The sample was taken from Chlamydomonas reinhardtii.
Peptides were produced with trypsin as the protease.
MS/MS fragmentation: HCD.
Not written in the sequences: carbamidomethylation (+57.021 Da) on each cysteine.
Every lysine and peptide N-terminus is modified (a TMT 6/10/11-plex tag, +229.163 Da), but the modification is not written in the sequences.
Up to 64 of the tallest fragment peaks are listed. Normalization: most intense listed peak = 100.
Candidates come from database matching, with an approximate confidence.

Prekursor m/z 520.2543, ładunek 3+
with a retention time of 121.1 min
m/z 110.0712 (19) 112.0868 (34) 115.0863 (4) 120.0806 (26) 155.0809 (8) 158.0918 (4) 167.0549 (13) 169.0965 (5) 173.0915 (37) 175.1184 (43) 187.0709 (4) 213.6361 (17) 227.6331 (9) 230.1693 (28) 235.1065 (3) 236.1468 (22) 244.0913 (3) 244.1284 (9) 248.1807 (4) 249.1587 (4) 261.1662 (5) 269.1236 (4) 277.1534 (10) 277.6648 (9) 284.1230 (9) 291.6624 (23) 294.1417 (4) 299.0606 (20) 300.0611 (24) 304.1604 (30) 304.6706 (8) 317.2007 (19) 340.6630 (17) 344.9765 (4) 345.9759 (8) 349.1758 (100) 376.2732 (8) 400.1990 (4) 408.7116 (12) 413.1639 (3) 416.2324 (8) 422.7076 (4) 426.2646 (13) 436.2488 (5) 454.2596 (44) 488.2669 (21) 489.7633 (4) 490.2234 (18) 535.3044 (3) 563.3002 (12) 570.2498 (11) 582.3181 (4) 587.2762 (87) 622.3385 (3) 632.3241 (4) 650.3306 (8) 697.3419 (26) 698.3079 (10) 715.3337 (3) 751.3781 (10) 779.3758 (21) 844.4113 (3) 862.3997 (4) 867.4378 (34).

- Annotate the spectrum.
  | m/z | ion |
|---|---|
| 110.0712 | imm H |
| 112.0868 | imm R-NH3 |
| 120.0806 | imm F |
| 155.0809 | internal PG |
| 158.0918 | y1-NH3 |
| 175.1184 | y1 |
| 187.0709 | internal GE |
| 227.6331 | b2 2+ |
| 230.1693 | intact tag |
| 244.0913 | internal QD |
| 284.1230 | internal PGE |
| 291.6624 | b3 2+ |
| 294.1417 | y5 2+ |
| 304.1604 | y2 |
| 317.2007 | b1 |
| 340.6630 | b4-NH3 2+ |
| 349.1758 | b4 2+ |
| 413.1639 | internal PGEQ(+0.98) |
| 422.7076 | b5 2+ |
| 426.2646 | a2 |
| 436.2488 | b2-H2O |
| 454.2596 | b2 |
| 490.2234 | y4 |
| 570.2498 | y5-NH3 |
| 582.3181 | b3 |
| 587.2762 | y5 |
| 697.3419 | b4 |
| 698.3079 | y6-NH3 |
| 715.3337 | y6 |
| 844.4113 | b5 |
| 862.3997 | y7 |

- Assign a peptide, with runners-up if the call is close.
  SHQDFQPGEQ(+0.98)R
Probability correct: 99%
Other candidates: none

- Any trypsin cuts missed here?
  None.